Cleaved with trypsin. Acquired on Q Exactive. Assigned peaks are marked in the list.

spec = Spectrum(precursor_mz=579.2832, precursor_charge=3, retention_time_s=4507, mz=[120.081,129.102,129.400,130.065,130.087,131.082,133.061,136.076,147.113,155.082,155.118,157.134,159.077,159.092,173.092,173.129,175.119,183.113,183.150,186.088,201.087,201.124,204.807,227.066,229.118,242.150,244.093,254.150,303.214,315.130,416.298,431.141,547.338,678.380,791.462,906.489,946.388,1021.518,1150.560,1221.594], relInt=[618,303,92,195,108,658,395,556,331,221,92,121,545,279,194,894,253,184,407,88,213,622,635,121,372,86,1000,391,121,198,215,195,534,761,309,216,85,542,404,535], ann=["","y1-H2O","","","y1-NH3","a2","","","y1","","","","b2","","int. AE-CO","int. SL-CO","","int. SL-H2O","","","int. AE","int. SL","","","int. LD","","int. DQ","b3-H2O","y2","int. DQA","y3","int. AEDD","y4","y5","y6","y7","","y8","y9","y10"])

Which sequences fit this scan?
ASLDQAEDDIMMLRK, 99%

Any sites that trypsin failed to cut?
It contains 1, located after R14.

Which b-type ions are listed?
b2.

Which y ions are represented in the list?
y1, y2, y3, y4, y5, y6, y7, y8, y9 and y10.